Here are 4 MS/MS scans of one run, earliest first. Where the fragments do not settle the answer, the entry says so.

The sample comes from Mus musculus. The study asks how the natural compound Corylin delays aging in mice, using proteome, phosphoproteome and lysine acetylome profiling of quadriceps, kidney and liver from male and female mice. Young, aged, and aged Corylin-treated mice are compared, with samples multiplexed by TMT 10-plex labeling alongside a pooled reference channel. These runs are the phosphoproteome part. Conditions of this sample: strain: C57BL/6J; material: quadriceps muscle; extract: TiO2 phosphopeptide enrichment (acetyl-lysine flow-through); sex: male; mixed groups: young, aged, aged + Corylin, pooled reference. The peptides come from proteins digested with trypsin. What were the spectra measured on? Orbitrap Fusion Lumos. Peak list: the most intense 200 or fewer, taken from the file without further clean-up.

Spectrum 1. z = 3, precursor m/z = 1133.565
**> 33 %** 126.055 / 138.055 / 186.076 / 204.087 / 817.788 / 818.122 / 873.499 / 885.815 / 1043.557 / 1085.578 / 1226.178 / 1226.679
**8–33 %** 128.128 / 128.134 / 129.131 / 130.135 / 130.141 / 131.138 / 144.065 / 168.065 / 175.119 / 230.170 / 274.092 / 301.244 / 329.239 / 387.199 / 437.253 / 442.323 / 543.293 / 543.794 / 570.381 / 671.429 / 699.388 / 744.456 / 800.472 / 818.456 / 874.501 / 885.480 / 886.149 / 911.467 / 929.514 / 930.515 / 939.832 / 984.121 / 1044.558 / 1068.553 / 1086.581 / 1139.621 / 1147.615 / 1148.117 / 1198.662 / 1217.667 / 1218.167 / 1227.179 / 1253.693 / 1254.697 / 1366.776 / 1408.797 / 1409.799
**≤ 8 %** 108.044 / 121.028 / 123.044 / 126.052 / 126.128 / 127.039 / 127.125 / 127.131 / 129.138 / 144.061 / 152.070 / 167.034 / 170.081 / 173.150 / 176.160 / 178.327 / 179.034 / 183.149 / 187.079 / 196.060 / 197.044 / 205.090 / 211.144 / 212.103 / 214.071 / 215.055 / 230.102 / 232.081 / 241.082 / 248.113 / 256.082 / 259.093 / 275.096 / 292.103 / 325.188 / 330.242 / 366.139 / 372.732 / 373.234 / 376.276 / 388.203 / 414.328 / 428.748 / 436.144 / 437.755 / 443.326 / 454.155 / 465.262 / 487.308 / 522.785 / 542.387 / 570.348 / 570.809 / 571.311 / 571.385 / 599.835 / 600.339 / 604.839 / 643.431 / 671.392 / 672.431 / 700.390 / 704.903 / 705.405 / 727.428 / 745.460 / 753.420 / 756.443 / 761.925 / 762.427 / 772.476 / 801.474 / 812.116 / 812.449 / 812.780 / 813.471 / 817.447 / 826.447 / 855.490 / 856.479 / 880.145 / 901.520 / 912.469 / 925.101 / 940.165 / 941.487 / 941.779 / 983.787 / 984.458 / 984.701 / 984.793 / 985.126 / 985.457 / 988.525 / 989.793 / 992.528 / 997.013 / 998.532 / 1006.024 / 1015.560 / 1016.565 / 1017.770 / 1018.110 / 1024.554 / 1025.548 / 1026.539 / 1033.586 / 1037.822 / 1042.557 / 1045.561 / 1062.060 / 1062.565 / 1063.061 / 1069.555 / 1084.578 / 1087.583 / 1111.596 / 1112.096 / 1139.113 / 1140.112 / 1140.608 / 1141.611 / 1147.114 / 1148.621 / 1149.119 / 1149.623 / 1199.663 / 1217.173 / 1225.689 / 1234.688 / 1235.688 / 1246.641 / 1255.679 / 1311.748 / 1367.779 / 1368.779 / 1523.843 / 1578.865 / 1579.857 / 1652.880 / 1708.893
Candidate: (+229.16)-VLQT(+947.32)EENPLLPDEK(+229.16)PDR
Reliability: fairly high, 90%
Intensity explained: 83% | Bonds covered: 15 of 16 | Protein match: Ecto-ADP-ribosyltransferase 3 (Art3, Q8R2G4) | Order not shown by the fragments: P15-D16
Fragment ions:
- Y0 2+ M+1, 1226.679
- Y0 3+ M+1, 818.122
- Y1 3+ M+1, 885.815
- y7, 1085.578
- oxonium HexNAc-H2O, 186.076
- b7, 1043.557
- Y0 2+, 1226.178
- Y0 3+, 817.788
- oxonium HexNAc, 204.087
- y5, 873.499
- oxonium HexNAc fragment, 138.055
- oxonium HexNAc fragment, 144.065
- intact tag, 230.170
- y7 M+1, 1086.581
- b6, 929.514
- b1, 329.239
- Y1 3+, 885.480
- oxonium NeuAc-H2O, 274.092
- b7 M+1, 1044.558
- Y0 2+ M+2, 1227.179
- b3, 570.381
- y1, 175.119
- y5 2+, 437.253
- y7 2+, 543.293
- b5, 800.472
- b2, 442.323
- Y0 3+ M+2, 818.456
- b9, 1253.693
- b10, 1366.776
- a1, 301.244
- y4, 744.456
- Y1 3+ M+2, 886.149
- tag reporter, 131.138
- tag reporter, 129.131
- y10, 1408.797
- y8, 1198.662
- tag reporter, 130.141
- oxonium HexNAc-2H2O, 168.065
- b9 M+1, 1254.697
- y5 M+1, 874.501
- tag reporter, 128.128
- tag reporter, 130.135
- y3, 387.199
- b4, 671.429
- tag reporter, 128.134
- y10 M+1, 1409.799
- internal-PDEK(+229.16)PD, 911.467
- y7 2+ M+1, 543.794
- y7-NH3, 1068.553
- internal-PDEK(+229.16), 699.388
- b6 M+1, 930.515
- tag reporter, 127.131
- b10 M+1, 1367.779
- oxonium NeuAc, 292.103
- y16 2+ M+1, 1062.565
- y10 2+, 704.903
- a7, 1015.560
- y8 M+1, 1199.663
- b8, 1140.608
- tag reporter, 129.138
- oxonium HexHexNAc, 366.139
- y5 2+ M+1, 437.755
- tag reporter, 126.128
- a6, 901.520
- b7-NH3, 1026.539
- y4 2+, 372.732
- y10 2+ M+1, 705.405
- y5-H2O, 855.490
- y8 2+, 599.835
- y16 2+, 1062.060
- y6, 988.525
- b5 M+1, 801.474
- b7-H2O, 1025.548
- tag reporter, 127.125
- b3 M+1, 571.385
- b16 2+, 1139.113
- oxonium HexNAc-H2O M+1, 187.079
- internal-PDEK(+229.16)PD M+1, 912.469
- b7 M+2, 1045.561
- b12 M+1, 1579.857
- y5-NH3, 856.479
- internal-EK(+229.16), 487.308
- y4 2+ M+1, 373.234
- b2 M+1, 443.326
- y7 M+2, 1087.583
- b8 M+1, 1141.611
- b12, 1578.865
- internal-PL, 211.144
- y7-NH3 M+1, 1069.555
- internal-PL-CO, 183.149
- y4 M+1, 745.460
- a5, 772.476
- internal-PDEK(+229.16) M+1, 700.390
- internal-K(+229.16)PD, 570.348
- a4, 643.431
- internal-EE-H2O, 241.082
- y9, 1311.748
- y4-NH3, 727.428
- y11 2+, 761.925
- a7 M+1, 1016.565
- y14 2+, 941.487
- b1 M+1, 330.242
- y16 2+ M+2, 1063.061
- internal-NPL, 325.188
- b4 M+1, 672.431
- oxonium HexNAc M+1, 205.090
- internal-EE, 259.093
- y8 2+ M+1, 600.339
- oxonium NeuAc-H2O M+1, 275.096
- b10 M+2, 1368.779
- y3 M+1, 388.203
- internal-NP, 212.103

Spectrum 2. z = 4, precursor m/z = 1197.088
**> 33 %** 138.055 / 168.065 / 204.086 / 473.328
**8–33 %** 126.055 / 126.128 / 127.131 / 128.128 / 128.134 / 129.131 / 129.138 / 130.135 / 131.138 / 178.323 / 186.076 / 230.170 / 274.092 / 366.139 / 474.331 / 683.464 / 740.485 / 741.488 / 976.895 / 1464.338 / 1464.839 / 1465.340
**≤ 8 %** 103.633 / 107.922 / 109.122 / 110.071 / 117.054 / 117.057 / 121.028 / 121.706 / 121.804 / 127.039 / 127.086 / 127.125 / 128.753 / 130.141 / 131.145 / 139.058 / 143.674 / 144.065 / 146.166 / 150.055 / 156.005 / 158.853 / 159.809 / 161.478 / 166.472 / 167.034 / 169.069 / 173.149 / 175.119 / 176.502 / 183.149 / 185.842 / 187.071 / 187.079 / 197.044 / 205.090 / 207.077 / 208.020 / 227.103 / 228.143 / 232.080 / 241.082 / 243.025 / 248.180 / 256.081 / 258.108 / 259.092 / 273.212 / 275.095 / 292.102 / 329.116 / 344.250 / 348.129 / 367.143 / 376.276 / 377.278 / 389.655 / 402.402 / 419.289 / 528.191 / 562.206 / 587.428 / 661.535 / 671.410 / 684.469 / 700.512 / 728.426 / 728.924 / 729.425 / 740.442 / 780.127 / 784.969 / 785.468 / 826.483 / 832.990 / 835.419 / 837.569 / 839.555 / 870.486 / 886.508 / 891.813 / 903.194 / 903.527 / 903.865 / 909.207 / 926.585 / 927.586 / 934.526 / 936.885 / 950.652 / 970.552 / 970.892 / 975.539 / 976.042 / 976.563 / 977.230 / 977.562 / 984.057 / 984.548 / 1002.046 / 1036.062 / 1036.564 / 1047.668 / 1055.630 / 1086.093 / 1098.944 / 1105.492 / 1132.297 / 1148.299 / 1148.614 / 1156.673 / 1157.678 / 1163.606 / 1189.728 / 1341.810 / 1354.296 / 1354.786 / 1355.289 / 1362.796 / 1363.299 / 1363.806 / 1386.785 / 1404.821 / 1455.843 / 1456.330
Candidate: (+229.16)-K(+229.16)LHINYNNLTESVGPLPK(+229.16), glycosylated (about 2061 Da of glycan, composition uncertain)
Reliability: fairly high, 90%
Fragment ions:
- oxonium HexNAc fragment, 138.055
- oxonium HexNAc, 204.086
- y2, 473.328
- oxonium HexNAc-2H2O, 168.065
- oxonium HexHexNAc, 366.139
- y5, 740.485
- oxonium HexNAc-H2O, 186.076
- y4, 683.464
- intact tag, 230.170
- Y1 2+ M+2, 1465.340
- tag reporter, 129.131
- tag reporter, 129.138
- y5 M+1, 741.488
- tag reporter, 131.138
- tag reporter, 130.135
- Y1 3+ M+1, 976.895
- Y1 2+ M+1, 1464.839
- y2 M+1, 474.331
- tag reporter, 128.128
- tag reporter, 128.134
- tag reporter, 127.131
- tag reporter, 126.128
- Y1 2+, 1464.338
- tag reporter, 130.141
- oxonium HexNAc fragment, 144.065
- oxonium HexNAc fragment M+1, 139.058
- y1, 376.276
- tag reporter, 127.125
- Y0 2+ M+1, 1363.299
- y7, 926.585
- b3, 837.569
- y9, 1156.673
- b4, 950.652
- Y1 3+ M+2, 977.230
- y6, 839.555
- b9 2+ M+1, 785.468
- Y1 3+, 976.563
- oxonium HexNAc M+1, 205.090
- y8, 1055.630
- y4 M+1, 684.469
- b9 2+, 784.969
- Y0 2+, 1362.796
- oxonium HexNAc-2H2O M+1, 169.069
- Y0 2+ M+2, 1363.806
- b12-H2O 2+, 934.526
- oxonium HexHexNAc M+1, 367.143
- b1, 587.428
- Y1 3+ M+3, 977.562
- oxonium Hex2HexNAc, 528.191
- y9 M+1, 1157.678
- b3 2+, 419.289
- b10-H2O 2+, 826.483
- b8, 1455.843
- y7 M+1, 927.586
- b8 2+ M+1, 728.924
- b7 2+, 671.410
- b5-NH3, 1047.668
- y1 M+1, 377.278
- b8 2+ M+2, 729.425
- b7, 1341.810
- b8 2+, 728.426
- b13-H2O 2+, 984.057
- oxonium HexNAc-H2O M+1, 187.079
- b2, 700.512
- imm(H), 110.071
- tag reporter, 131.145

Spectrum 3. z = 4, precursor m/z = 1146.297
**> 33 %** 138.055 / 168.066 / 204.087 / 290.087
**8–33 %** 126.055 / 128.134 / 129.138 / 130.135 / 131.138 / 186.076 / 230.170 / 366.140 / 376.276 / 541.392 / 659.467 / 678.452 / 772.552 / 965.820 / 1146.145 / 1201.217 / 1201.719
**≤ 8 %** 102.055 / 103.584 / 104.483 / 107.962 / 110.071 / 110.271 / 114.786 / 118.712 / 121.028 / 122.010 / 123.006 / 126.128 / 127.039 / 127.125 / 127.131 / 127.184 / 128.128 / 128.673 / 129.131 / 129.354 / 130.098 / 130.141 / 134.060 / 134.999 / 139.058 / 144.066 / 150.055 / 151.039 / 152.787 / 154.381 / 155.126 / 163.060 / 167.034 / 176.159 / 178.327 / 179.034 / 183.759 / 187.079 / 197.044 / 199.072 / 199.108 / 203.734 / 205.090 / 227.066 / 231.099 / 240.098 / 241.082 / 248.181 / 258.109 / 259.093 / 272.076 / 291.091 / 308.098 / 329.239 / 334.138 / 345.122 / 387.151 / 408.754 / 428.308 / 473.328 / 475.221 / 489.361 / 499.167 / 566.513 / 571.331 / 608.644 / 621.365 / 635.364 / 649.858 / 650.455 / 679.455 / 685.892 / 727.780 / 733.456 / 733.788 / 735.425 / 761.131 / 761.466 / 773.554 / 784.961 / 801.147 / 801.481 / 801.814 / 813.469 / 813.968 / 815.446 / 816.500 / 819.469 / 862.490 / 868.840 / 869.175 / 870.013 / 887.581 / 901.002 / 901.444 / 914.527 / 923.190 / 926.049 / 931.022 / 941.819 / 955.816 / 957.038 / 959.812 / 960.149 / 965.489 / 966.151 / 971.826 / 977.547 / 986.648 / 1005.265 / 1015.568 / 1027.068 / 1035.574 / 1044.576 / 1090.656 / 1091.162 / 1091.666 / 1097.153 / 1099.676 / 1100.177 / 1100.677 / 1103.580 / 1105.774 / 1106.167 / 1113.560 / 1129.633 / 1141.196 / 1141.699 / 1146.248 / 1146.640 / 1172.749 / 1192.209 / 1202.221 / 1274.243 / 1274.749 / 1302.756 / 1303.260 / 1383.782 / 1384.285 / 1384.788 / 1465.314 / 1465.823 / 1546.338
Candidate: (+229.16)-VVLHPN(+2382.82)HSVVDIGLIK(+229.16) at M+1
Reliability: fairly high, 90%
Intensity explained: 68% | Bonds covered: 11 of 15 | Protein match: Haptoglobin (Hp, Q61646) | Order not shown by the fragments: P5-H7, S8-V9, G13-L14
Fragment ions:
- oxonium HexNAc fragment, 138.055
- oxonium HexNAc, 204.087
- oxonium NeuGc-H2O, 290.087
- oxonium HexNAc-2H2O, 168.066
- Y1 2+, 1201.217
- oxonium HexHexNAc, 366.140
- Y1 2+ M+1, 1201.719
- b4, 678.452
- oxonium HexNAc-H2O, 186.076
- y1, 376.276
- intact tag, 230.170
- y5, 772.552
- y4, 659.467
- b3, 541.392
- tag reporter, 129.138
- tag reporter, 131.138
- tag reporter, 128.134
- tag reporter, 130.135
- tag reporter, 129.131
- Y1 2+ M+2, 1202.221
- Y1 3+ M+1, 801.481
- Y1 3+, 801.147
- b2, 428.308
- tag reporter, 126.128
- Y0 2+, 1099.676
- Y0 2+ M+1, 1100.177
- oxonium HexNAc fragment, 144.066
- tag reporter, 130.141
- y2, 489.361
- y7, 986.648
- tag reporter, 127.131
- Y2 3+ M+1, 869.175
- tag reporter, 127.125
- oxonium HexNAc fragment M+1, 139.058
- y6, 887.581
- Y2 3+, 868.840
- Y3 2+ M+1, 1384.285
- oxonium NeuGc, 308.098
- Y2 2+ M+1, 1303.260
- b1, 329.239
- Y0 3+ M+1, 733.788
- Y3 2+, 1383.782
- Y1 3+ M+2, 801.814
- a4, 650.455
- tag reporter, 128.128
- Y1+Fuc 2+ M+1, 1274.749
- y9, 1172.749
- y5 M+1, 773.554
- b4 M+1, 679.455
- Y3 2+ M+2, 1384.788
- imm(H), 110.071
- Y0 2+ M+2, 1100.677
- Y2 2+, 1302.756
- Y0 3+, 733.456
- Y1+Fuc 2+, 1274.243
- oxonium NeuGc-H2O M+1, 291.091
- oxonium HexNAc M+1, 205.090
- oxonium HexNAc-H2O M+1, 187.079

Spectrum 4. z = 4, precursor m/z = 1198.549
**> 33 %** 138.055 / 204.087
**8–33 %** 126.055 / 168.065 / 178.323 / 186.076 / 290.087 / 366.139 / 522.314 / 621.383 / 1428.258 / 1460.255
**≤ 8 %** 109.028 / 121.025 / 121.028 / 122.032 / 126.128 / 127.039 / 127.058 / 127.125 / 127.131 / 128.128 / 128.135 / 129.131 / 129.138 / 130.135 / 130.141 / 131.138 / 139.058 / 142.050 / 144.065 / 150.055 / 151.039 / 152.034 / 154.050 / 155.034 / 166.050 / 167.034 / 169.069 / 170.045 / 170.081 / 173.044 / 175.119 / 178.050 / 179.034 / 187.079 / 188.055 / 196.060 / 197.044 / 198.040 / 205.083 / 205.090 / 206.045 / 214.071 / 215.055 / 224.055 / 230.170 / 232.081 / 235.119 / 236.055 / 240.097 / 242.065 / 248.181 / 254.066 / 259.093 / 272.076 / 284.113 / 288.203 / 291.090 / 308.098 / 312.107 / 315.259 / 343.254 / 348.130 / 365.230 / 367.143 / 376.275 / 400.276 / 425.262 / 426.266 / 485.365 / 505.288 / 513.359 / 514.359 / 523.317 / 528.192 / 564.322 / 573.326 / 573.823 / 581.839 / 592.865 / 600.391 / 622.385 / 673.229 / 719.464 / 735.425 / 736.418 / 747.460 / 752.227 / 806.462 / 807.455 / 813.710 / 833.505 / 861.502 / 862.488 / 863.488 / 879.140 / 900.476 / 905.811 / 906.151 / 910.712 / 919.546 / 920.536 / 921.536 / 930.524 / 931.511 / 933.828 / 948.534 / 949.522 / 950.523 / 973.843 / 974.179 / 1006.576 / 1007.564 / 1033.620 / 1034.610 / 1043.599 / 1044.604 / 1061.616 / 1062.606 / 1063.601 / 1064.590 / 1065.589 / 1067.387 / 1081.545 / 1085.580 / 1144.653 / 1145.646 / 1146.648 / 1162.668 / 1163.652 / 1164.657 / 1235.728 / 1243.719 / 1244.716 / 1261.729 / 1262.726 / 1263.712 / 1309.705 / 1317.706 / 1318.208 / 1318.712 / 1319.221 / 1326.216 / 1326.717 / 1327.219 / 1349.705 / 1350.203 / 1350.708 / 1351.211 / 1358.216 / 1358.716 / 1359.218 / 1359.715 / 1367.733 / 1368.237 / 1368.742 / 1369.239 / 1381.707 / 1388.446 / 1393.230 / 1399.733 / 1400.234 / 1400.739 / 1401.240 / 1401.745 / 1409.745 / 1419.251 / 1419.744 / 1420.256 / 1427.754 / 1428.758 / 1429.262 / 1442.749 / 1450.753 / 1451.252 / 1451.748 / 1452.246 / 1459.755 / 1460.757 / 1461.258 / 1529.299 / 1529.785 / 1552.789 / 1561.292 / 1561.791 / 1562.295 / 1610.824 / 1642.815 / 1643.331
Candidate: no confident match